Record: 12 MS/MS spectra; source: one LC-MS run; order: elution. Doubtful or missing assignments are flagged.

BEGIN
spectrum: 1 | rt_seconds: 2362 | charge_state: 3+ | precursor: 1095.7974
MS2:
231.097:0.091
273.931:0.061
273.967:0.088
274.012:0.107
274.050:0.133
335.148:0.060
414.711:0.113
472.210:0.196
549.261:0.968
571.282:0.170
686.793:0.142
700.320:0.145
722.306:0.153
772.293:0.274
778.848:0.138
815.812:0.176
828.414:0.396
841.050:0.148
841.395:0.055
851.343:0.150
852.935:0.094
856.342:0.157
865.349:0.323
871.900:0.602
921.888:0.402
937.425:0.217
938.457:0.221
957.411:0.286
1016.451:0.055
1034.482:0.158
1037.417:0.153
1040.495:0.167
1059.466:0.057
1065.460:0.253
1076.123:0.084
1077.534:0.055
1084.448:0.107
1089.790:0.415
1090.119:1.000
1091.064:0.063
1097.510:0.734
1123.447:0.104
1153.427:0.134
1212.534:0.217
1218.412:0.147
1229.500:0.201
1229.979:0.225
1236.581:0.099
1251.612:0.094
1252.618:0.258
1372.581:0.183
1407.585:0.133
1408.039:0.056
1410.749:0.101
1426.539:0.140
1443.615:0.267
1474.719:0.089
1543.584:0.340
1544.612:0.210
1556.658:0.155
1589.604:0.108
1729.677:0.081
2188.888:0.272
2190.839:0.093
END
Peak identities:
  335.148 y2
  472.210 y3
  571.282 y4
  700.320 y5
  828.414 y6
  414.711 y6²⁺
  1040.495 y8
  1097.510 y9
  549.261 y9²⁺
  1212.534 y10
  1372.581 y11
  686.793 y11²⁺
  1443.615 y12
  722.306 y12²⁺
  778.848 y13²⁺
  871.900 y15²⁺
  1034.482 y18²⁺
  1218.412 b9
  1543.584 b12
  772.293 b12²⁺
  815.812 b13²⁺
  1729.677 b14
  865.349 b14²⁺
  921.888 b15²⁺
  957.411 b16²⁺
  1037.417 b17²⁺
  2188.888 b18
  1123.447 b19²⁺
  1229.500 b21²⁺
  1407.585 b24²⁺
  856.342 b14-H2O²⁺
  1089.790 parent-H2O³⁺
  1090.119 parent-NH3³⁺
Rank 1: C[+57.0215]FN[-17.0265]C[+57.0215]AEC[+57.0215]HRPLDSVLAC[+57.0215]DGPDKEVHC[+57.0215]R, probability 65%

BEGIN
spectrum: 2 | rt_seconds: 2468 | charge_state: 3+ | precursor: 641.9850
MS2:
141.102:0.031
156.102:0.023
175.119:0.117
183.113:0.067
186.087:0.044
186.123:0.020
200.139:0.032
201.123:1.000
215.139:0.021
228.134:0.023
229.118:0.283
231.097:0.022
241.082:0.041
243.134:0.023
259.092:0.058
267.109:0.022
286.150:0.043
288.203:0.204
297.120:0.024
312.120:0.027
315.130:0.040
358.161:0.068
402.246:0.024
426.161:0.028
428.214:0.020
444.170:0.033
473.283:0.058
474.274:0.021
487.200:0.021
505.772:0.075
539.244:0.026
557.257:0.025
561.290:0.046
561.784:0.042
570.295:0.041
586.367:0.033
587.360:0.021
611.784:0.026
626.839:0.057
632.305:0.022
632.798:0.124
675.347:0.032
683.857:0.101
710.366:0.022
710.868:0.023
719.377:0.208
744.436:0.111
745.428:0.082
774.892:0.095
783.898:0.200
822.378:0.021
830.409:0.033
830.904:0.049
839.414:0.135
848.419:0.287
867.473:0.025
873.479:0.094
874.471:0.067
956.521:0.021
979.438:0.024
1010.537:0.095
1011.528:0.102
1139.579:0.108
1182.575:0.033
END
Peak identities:
  175.119 y1
  288.203 y2
  402.246 y3
  473.283 y4
  586.367 y5
  744.436 y7
  873.479 y8
  1010.537 y9
  505.772 y9²⁺
  1139.579 y10
  570.295 y10²⁺
  626.839 y11²⁺
  683.857 y12²⁺
  719.377 y13²⁺
  783.898 y14²⁺
  848.419 y15²⁺
  229.118 b2
  358.161 b3
  487.200 b4
  561.290 y10-H2O²⁺
  561.784 y10-NH3²⁺
  675.347 y12-NH3²⁺
  710.366 y13-H2O²⁺
  710.868 y13-NH3²⁺
  774.892 y14-H2O²⁺
  839.414 y15-H2O²⁺
  201.123 a2
  186.087 int. AN
  200.139 int. NI-CO
  215.139 int. TL
  228.134 int. NI
  231.097 int. EE-CO
  241.082 int. EE-H2O
  243.134 int. LE
  259.092 int. EE
  267.109 int. Q[+0.9840]H
  297.120 int. EAN-H2O
  315.130 int. EAN
  428.214 int. EANI
  444.170 int. EEAN
Rank 1: DLEEANIQ[+0.9840]HEGTLANLR, probability 99%
Share of listed intensity explained: 81%; Organism: Psylliodes chrysocephalus

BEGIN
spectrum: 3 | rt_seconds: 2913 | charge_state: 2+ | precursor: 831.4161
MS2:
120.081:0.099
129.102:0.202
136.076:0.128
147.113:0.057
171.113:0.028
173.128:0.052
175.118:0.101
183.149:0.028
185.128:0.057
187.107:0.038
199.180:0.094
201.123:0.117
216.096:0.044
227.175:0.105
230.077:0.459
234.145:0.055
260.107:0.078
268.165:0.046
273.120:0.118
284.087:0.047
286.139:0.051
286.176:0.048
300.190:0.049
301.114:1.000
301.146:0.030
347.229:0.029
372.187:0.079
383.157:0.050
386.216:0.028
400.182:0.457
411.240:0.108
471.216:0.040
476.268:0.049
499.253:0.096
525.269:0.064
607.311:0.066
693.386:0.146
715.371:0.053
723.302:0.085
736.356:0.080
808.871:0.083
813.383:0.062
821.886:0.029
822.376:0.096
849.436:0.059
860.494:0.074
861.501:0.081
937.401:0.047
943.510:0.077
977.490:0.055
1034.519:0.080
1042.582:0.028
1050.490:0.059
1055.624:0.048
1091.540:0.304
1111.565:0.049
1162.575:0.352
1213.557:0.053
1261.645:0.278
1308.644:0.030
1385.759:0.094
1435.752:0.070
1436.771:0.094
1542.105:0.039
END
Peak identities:
  147.113 y1
  234.145 y2
  347.229 y3
  476.268 y4
  607.311 y5
  736.356 y6
  849.436 y7
  977.490 y9
  1034.519 y10
  1091.540 y11
  1162.575 y12
  1261.645 y13
  230.077 b2
  301.114 b3
  400.182 b4
  499.253 b5
  129.102 y1-H2O
  284.087 b3-NH3
  383.157 b4-NH3
  273.120 a3
  372.187 a4
  171.113 int. AV
  173.128 int. LS-CO
  185.128 int. AI
  201.123 int. LS
  286.139 int. DAV
Rank 1: NDAVVAGGGAIEMELSK via the M+1 peak, probability 99%
Share of listed intensity explained: 63%; Organism: Psylliodes chrysocephalus

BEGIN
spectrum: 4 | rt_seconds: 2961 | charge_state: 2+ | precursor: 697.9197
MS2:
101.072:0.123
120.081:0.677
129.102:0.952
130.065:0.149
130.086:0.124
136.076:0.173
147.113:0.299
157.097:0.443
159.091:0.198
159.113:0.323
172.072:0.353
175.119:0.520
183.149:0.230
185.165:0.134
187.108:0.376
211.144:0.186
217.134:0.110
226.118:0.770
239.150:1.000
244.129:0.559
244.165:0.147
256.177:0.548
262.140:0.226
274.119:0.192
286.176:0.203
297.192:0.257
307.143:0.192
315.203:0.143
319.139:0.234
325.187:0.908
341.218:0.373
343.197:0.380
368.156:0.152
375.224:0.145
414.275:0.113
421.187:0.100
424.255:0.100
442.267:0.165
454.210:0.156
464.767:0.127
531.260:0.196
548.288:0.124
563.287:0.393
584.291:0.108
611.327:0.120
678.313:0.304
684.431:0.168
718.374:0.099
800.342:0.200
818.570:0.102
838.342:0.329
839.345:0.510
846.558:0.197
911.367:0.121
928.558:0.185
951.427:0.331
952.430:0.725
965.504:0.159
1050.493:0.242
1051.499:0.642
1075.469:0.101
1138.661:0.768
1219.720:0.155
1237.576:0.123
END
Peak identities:
  175.119 y1
  548.288 y4
  464.767 y8²⁺
  1138.661 y10
  256.177 b2
  846.558 b8
  1219.720 b11
  531.260 y4-NH3
  239.150 b2-NH3
  120.081 Imm-F
Rank 1: VRPLPIGIPFER via the M+1 peak, probability 75%

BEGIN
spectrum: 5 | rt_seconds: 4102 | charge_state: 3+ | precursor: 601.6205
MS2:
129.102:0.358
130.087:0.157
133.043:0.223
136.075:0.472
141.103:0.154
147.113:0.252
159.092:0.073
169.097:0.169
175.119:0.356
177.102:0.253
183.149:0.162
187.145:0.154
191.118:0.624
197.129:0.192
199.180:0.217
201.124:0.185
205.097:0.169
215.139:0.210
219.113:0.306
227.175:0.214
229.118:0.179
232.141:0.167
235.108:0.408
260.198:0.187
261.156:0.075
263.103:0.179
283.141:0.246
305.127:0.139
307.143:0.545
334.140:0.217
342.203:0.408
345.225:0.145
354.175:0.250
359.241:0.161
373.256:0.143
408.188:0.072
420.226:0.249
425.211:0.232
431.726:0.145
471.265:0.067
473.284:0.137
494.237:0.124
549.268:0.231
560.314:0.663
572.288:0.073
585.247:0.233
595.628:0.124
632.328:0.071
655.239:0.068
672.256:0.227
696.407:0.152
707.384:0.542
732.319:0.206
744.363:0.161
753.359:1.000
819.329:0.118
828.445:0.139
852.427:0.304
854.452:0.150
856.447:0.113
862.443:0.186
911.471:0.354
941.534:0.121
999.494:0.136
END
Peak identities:
  147.113 y1
  307.143 y2
  420.226 y3
  549.268 y4
  753.359 y6
  852.427 y7
  999.494 y8
  219.113 b2
  572.288 b6
  129.102 y1-H2O
  130.087 y1-NH3
  191.118 a2
  283.141 int. PAN
  334.140 int. GFE
  354.175 int. PANA
  425.211 int. PANAA
  585.247 int. PANAAC[+57.0215]
  133.043 Imm-C(cam)
Rank 1: AFPANAAC[+57.0215]FVGFELC[+57.0215]K via the M+1 peak, probability 99%
Share of listed intensity explained: 38%; Organism: Psylliodes chrysocephalus

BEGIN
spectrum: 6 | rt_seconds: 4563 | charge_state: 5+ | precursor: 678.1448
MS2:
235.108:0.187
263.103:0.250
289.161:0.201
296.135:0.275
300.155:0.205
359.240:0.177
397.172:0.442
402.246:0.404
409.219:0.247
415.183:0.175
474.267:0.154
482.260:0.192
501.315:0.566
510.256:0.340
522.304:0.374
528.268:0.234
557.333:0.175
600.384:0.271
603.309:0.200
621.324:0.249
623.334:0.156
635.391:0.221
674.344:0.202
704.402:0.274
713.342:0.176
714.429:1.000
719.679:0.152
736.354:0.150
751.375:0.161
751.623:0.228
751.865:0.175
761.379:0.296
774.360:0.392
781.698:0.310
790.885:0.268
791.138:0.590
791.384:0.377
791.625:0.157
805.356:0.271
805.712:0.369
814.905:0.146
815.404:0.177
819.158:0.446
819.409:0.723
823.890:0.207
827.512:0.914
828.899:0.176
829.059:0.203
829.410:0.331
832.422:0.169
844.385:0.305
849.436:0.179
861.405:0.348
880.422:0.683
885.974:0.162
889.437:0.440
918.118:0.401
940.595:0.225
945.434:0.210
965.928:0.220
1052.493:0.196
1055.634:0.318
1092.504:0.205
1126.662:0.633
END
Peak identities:
  359.240 y3
  474.267 y4
  603.309 y5
  674.344 y6
  761.379 y7
  832.422 y8
  889.437 y9
  1052.493 y10
  844.385 y16²⁺
  965.928 y18²⁺
  522.304 b5
  635.391 b6
Rank 1: ILGTHIIGPAAGELINEAVLGQEYGASAEDIAR with a calcium ion in place of two protons (+37.947 Da); the site is not settled, probability 40%

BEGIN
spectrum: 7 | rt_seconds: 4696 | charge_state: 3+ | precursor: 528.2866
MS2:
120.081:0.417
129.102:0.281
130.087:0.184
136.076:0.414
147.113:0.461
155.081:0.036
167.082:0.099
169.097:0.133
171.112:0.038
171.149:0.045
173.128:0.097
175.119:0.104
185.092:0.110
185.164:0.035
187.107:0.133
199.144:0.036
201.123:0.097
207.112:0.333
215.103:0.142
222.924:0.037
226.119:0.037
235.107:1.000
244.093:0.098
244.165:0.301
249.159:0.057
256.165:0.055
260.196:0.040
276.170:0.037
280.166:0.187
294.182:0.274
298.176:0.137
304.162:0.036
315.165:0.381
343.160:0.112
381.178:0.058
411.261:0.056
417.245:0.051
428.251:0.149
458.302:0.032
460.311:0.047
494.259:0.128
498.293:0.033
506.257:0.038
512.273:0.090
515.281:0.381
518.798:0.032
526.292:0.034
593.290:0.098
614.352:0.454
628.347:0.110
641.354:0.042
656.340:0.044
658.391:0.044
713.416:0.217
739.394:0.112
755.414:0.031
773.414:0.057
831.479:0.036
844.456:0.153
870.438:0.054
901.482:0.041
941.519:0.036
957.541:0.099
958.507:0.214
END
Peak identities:
  147.113 y1
  315.165 y3
  428.251 y4
  515.281 y5
  614.352 y6
  713.416 y7
  844.456 y8
  901.482 y9
  958.507 y10
  215.103 b2
  512.273 b5
  739.394 b8
  870.438 b9
  129.102 y1-H2O
  130.087 y1-NH3
  226.119 y2-H2O
  381.178 b4-H2O
  494.259 b5-H2O
  187.107 a2
  280.166 int. PSI-H2O
  298.176 int. PSI
  411.261 int. PSII
Rank 1: VDPSIIGGMVVSIAD[-18.0106]K, probability 90%
Share of listed intensity explained: 45%; Organism: Psylliodes chrysocephalus

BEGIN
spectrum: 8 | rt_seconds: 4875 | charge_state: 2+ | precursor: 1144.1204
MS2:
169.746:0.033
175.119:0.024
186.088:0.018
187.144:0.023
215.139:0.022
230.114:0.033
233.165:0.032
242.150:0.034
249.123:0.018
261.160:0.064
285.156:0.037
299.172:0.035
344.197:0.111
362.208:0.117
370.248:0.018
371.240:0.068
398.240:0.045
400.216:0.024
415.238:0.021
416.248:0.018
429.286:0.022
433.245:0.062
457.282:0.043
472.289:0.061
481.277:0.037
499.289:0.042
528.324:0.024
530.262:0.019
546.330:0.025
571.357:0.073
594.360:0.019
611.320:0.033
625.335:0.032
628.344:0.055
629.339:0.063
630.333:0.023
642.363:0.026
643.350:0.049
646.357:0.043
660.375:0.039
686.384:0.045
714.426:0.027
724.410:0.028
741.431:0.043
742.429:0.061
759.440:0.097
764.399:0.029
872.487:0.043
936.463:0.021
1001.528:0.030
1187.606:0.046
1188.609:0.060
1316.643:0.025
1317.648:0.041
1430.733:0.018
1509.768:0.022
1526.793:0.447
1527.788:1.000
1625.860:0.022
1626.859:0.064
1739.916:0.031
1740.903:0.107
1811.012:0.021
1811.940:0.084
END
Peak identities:
  175.119 y1
  371.240 y3
  472.289 y4
  571.357 y5
  686.384 y6
  872.487 y8
  1001.528 y9
  1187.606 y10
  1316.643 y11
  1526.793 y13
  1625.860 y14
  261.160 b2
  362.208 b3
  546.330 b5
  660.375 b6
  759.440 b7
  1509.768 y13-NH3
  344.197 b3-H2O
  457.282 b4-H2O
  528.324 b5-H2O
  642.363 b6-H2O
  643.350 b6-NH3
  741.431 b7-H2O
  233.165 a2
  186.088 int. AN
  187.144 int. TI-CO
  215.139 int. TI
  249.123 int. FT
  285.156 int. ANV
  299.172 int. IAN
  398.240 int. IANV
  433.245 int. FTIA
  742.429 b7-H2O 13C
  1188.609 y10 13C
  1317.648 y11 13C
  1527.788 y13 13C
  1626.859 y14 13C
Rank 1: IFTIANVPIEWESVDVTPVR via the M+2 peak, probability 99%
Share of listed intensity explained: 77%; Organism: Psylliodes chrysocephalus

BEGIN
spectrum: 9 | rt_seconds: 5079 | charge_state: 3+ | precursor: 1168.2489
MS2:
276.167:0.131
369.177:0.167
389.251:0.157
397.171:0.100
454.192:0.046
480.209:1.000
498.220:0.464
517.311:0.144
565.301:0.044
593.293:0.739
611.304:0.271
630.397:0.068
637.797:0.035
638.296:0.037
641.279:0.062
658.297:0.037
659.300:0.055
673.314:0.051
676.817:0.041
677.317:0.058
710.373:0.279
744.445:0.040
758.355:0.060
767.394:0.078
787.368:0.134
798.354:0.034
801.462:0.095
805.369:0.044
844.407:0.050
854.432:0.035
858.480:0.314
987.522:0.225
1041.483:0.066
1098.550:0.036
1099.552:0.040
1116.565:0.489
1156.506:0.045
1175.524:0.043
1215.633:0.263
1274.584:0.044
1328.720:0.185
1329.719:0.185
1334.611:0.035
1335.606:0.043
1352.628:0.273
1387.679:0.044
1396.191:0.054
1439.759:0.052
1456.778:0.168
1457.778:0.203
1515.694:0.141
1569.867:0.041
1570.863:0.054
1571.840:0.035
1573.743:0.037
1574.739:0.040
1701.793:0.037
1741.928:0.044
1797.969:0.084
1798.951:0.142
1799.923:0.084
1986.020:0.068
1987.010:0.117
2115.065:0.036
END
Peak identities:
  798.354 y6
  1041.483 y9
  1156.506 y10
  1352.628 y12
  676.817 y12²⁺
  1515.694 y13
  758.355 y13²⁺
  1701.793 y15
  1175.524 b9
  1274.584 b10
  637.797 b10²⁺
  673.314 b11²⁺
  1573.743 b13
  787.368 b13²⁺
  1799.923 b15
  1986.020 b17
  1334.611 y12-H2O
  1335.606 y12-NH3
  498.220 b8-NH3²⁺
  638.296 b10²⁺ 13C
  677.317 y12²⁺ 13C
  1574.739 b13 13C
  1987.010 b17 13C
Rank 1: FRPAYDFDYVALDLLSVYPVDSGVYTC[+57.0215]QAR via the M+2 peak, probability 90%
Share of listed intensity explained: 24%; Organism: Psylliodes chrysocephalus

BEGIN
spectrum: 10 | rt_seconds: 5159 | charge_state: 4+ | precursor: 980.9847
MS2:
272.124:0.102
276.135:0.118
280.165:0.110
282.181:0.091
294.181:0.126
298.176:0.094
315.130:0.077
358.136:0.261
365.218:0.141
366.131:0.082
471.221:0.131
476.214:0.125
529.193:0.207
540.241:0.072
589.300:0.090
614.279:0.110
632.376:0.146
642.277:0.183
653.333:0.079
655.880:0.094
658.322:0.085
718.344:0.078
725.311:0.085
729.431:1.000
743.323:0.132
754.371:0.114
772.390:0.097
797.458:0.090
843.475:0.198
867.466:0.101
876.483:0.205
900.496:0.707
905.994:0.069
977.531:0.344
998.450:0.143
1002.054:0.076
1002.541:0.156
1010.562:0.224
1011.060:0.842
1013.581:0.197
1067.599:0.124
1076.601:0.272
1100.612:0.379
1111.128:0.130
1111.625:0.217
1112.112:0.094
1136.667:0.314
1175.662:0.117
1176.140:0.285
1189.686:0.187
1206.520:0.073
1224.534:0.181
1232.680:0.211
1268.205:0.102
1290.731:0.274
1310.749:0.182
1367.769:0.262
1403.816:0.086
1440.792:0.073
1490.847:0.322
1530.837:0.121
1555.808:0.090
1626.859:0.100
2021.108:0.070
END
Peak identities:
  294.181 y2
  632.376 y5
  729.431 y6
  365.218 y6²⁺
  843.475 y7
  900.496 y8
  1013.581 y9
  1100.612 y10
  1310.749 y12
  655.880 y12²⁺
  1367.769 y13
  1530.837 y14
  529.193 b4
  642.277 b5
  743.323 b6
  998.450 b9
  1224.534 b11
  725.311 b6-H2O
  614.279 a5
  280.165 int. PLS-H2O
  298.176 int. PLS
  315.130 int. DAQ
  366.131 int. SYD
Rank 1: YSYDITGPTPEPLSNYLDAQYYGPISIGNPPQLFK via the M+2 peak, probability 85%
Share of listed intensity explained: 43%; Organism: Psylliodes chrysocephalus

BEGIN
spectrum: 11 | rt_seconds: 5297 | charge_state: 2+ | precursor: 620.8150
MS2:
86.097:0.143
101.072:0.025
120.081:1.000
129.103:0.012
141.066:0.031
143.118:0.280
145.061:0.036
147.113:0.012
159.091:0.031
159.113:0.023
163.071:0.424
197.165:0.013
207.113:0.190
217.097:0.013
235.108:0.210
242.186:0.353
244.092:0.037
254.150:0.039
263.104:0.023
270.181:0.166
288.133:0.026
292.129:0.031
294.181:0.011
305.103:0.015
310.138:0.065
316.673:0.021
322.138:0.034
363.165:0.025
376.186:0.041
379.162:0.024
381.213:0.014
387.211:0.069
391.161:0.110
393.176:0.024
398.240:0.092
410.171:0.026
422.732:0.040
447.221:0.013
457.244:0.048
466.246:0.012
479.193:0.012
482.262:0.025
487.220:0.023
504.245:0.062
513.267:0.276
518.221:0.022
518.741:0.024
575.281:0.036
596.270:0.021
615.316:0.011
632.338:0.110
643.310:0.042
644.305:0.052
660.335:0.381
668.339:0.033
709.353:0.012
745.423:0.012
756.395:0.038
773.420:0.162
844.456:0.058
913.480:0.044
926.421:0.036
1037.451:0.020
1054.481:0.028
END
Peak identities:
  163.071 y2
  310.138 y3
  270.181 b2
  398.240 b3
  513.267 b4
  660.335 b5
  773.420 b6
  844.456 b7
  145.061 y2-H2O
  292.129 y3-H2O
  379.162 y4-H2O
  381.213 b3-NH3
  643.310 b5-NH3
  756.395 b6-NH3
  913.480 b8-H2O
  143.118 a1
  242.186 a2
  632.338 a5
  745.423 a6
  207.113 int. SF-CO
  217.097 int. SF-H2O
  235.108 int. SF
  244.092 int. QD
  263.104 int. DF
  322.138 int. SFS
  376.186 int. DFL
  391.161 int. QDF
  393.176 int. ASFS
  447.221 int. DFLA
  504.245 int. QDFL
  86.097 Imm-L/I
  101.072 Imm-Q
  120.081 Imm-F
Rank 1: [+57.0215]-LVQDFLASFSG, probability 60%

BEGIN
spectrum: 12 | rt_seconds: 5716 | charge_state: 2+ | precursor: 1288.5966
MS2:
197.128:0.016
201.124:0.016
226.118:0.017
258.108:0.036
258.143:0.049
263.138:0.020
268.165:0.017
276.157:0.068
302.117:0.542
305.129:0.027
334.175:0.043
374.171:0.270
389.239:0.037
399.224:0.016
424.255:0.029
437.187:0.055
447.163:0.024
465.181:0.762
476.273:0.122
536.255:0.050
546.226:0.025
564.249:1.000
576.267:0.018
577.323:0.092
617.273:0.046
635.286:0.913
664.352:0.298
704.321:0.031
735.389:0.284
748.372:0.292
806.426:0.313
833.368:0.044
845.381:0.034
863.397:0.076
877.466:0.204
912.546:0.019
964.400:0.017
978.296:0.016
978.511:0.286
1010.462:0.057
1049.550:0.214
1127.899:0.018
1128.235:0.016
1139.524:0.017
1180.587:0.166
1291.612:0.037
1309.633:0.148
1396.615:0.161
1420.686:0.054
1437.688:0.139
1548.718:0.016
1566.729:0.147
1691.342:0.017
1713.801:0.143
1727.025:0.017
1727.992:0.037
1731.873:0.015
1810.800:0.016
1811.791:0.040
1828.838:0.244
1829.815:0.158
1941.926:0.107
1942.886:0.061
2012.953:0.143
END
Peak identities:
  276.157 y2
  389.239 y3
  476.273 y4
  577.323 y5
  664.352 y6
  735.389 y7
  806.426 y8
  877.466 y9
  978.511 y10
  1049.550 y11
  1180.587 y12
  1309.633 y13
  1437.688 y14
  1566.729 y15
  1713.801 y16
  1828.838 y17
  1941.926 y18
  2012.953 y19
  302.117 b2
  465.181 b3
  564.249 b4
  635.286 b5
  748.372 b6
  863.397 b7
  1010.462 b8
  1396.615 b11
  258.143 y2-H2O
  1291.612 y13-H2O
  1548.718 y15-H2O
  1810.800 y17-H2O
  1811.791 y17-NH3
  617.273 b5-H2O
  845.381 b7-H2O
  437.187 a3
  536.255 a4
  201.124 int. SL
  258.108 int. EQ
  263.138 int. YV
  334.175 int. YVA
  399.224 int. VALD
Rank 1: [+27.9949]-LC[+57.0215]YVALDFEQEMATAAASTSLEK, probability 90%
Share of listed intensity explained: 88%; Organism: Psylliodes chrysocephalus

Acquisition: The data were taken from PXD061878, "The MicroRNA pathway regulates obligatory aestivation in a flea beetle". Organism of origin: Psylliodes chrysocephalus. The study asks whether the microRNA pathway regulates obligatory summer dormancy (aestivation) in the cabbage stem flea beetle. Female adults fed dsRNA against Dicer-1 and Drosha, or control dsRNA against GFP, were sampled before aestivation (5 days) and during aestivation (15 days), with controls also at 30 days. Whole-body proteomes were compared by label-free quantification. Conditions of this sample: material: whole body, adult females (pool of 4). For digestion, trypsin was used. Instrument: Q Exactive; fragmentation: HCD.